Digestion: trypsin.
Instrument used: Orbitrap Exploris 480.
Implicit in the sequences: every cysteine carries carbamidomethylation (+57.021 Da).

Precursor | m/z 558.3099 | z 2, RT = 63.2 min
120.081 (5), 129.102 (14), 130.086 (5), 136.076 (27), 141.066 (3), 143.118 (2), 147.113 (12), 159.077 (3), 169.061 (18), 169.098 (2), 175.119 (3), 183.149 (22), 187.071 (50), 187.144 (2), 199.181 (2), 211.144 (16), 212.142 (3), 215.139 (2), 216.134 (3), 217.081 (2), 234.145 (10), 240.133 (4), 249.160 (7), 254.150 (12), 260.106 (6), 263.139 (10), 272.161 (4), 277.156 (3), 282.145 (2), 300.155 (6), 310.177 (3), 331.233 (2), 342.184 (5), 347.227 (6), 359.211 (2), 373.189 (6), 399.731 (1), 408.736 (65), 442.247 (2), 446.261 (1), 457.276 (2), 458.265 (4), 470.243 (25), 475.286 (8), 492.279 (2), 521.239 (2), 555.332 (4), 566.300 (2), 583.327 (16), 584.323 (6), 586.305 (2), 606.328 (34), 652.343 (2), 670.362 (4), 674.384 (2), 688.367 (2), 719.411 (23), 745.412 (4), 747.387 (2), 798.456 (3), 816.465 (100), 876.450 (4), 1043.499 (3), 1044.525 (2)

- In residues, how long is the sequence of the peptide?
  Length: 10 residues.

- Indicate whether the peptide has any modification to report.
  None to report.

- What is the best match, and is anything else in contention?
  1. EGIPLMQISK	99%

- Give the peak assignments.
  816.465: y7+ | 408.736: y7++ | 187.071: b2+ | 606.328: y5+ | 470.243: internal PLMQ | 719.411: y6+ | 183.149: internal IP-CO | 169.061: b2-H2O+ | 583.327: internal PLMQI | 211.144: internal IP | 129.102: y1-H2O+ | 147.113: y1+ | 234.145: y2+ | 475.286: y4+ | 347.227: y3+ | 300.155: b3+ | 260.106: internal MQ | 373.189: internal LMQ | 342.184: internal PLM | 130.086: y1-NH3+ | 272.161: a3+ | 458.265: y4-NH3+ | 670.362: internal PLMQIS | 798.456: y7-H2O+ | 216.134: y2-H2O+ | 159.077: a2+ | 492.279: b5-H2O+ | 457.276: y4-H2O+ | 282.145: b3-H2O+ | 399.731: y7-H2O++

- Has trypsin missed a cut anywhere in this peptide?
  No missed cleavages.

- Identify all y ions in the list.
  y1, y2, y3, y4, y5, y6 and y7.